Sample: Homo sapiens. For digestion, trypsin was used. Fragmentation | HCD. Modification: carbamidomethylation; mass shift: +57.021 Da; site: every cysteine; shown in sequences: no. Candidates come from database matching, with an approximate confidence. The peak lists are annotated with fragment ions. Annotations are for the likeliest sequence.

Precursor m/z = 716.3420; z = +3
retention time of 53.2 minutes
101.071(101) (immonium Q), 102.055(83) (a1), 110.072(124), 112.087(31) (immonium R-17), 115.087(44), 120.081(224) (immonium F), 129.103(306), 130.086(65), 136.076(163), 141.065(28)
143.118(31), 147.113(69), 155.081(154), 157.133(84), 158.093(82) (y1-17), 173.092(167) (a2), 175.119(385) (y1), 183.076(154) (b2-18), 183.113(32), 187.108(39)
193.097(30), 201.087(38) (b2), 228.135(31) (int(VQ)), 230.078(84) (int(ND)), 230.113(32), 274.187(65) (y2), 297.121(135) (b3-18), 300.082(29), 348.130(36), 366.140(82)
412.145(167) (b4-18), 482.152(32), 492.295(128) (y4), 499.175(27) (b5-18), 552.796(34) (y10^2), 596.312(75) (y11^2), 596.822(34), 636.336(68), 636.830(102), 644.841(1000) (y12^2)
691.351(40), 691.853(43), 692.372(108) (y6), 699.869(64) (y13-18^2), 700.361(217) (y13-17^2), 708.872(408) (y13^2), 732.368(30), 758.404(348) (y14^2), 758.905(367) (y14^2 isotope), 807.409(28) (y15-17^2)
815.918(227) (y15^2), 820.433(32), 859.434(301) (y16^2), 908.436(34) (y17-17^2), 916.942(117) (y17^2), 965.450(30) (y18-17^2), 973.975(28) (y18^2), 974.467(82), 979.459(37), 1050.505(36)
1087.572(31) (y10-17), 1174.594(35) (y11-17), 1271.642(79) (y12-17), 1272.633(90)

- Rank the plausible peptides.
  EANDSDVQPSGAQRAEAFVR, high

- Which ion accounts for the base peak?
  m/z 644.841 is due to y12^2, that is, the last 12 residues (PSGAQRAEAFVR), charge 2+.